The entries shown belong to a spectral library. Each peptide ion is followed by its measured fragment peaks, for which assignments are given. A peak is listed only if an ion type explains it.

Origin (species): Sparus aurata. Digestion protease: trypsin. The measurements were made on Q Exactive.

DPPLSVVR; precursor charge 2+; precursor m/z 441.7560
70.066 100 [P immonium]
72.081 11 [V immonium]
86.097 28 [L/I immonium]
88.040 4 [a1]
175.119 13 [y1]
185.092 46 [a2]
213.087 6 [b2]
257.161 5 [y2-NH3]
310.138 5 [b3]
384.240 6 [y7++]
460.286 17 [y4]
573.371 11 [y5]
670.424 28 [y6]
P(correct): 0.98

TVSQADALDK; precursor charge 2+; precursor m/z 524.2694
74.061 7 [a1]
84.045 8 [Q-NH3 immonium]
84.081 8 [K-NH3 immonium]
86.097 56 [L/I immonium]
101.071 26 [Q immonium]
129.102 11 [y1-H2O]
130.086 4 [y1-NH3]
147.113 6 [y1]
173.129 100 [a2]
187.072 2 [AD internal]
198.087 2 [SQ-H2O internal]
201.123 18 [b2]
216.098 10 [SQ internal]
258.108 3 [ADA internal]
262.140 7 [y2]
288.154 2 [b3]
375.223 5 [y3]
428.251 2 [y4-H2O]
446.260 7 [y4]
515.267 2 [parent-H2O++]
561.288 4 [y5]
632.324 9 [y6]
743.356 3 [y7-NH3]
847.415 17 [y8]
P(correct): 0.99